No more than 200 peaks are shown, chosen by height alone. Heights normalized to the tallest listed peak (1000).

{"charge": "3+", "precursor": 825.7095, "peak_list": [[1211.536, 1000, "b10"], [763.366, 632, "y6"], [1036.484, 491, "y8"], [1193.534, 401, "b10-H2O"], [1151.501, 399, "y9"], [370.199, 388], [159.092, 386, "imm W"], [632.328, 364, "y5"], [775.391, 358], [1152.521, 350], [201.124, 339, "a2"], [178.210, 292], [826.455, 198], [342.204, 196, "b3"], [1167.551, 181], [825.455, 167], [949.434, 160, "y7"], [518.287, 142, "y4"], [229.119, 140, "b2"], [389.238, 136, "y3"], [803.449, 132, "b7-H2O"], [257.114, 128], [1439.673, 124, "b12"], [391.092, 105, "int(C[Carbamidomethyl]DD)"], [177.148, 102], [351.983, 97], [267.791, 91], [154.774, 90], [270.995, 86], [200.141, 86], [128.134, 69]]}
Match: EVLLHQTC[Carbamidomethyl]DDIDSWMNELEK
Probability: 99%
Mods: carbamidomethylation on C8
Precursor mass error: -1.1 ppm
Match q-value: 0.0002
Neutral mass: 2474.107 Da
Residues the ladder does not order: E1-V2, L4-D10, L18-K20

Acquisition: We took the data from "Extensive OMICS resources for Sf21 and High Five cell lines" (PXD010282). Organisms in this study: Spodoptera frugiperda and Trichoplusia ni. Conditions of this sample: strain: High Five; material: cells; extract: tryptic peptides, high pH reversed-phase prefractionated; method: MaxQuant Andromeda peak list, HCD FTMS. The protein sample was treated with trypsin for digestion. Peaks come from MaxQuant's processed lists, in which most multiply charged fragments are given as 1+.